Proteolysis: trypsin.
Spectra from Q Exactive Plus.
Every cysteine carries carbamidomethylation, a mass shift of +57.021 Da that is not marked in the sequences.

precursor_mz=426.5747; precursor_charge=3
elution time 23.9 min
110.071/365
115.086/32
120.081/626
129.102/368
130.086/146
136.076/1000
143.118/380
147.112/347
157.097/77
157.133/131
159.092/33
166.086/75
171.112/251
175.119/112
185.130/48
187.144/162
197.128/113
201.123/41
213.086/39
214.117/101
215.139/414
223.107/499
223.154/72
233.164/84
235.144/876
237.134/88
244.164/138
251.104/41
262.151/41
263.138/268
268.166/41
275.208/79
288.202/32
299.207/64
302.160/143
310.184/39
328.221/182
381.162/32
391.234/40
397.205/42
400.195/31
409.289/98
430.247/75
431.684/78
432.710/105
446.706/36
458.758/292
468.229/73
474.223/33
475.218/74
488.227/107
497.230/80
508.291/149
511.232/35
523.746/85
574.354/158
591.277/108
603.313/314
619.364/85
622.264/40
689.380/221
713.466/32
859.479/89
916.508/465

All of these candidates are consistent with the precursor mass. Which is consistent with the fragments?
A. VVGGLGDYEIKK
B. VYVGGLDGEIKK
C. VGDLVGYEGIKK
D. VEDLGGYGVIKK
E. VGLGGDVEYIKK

Candidate B, VYVGGLDGEIKK. Matched b and y ions by option: 2 for A, 10 for B, 4 for C, 2 for D and 3 for E.

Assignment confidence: almost certain, 99%
Peaks accounted for:
147.112  y(1)
275.208  y(2)
574.354  y(5)
689.380  y(6)
859.479  y(8)
430.247  y(8)^2
916.508  y(9)
458.758  y(9)^2
508.291  y(10)^2
263.138  b(2)
129.102  y(1)-18
130.086  y(1)-17
235.144  a(2)
214.117  internal VGG
136.076  immonium Y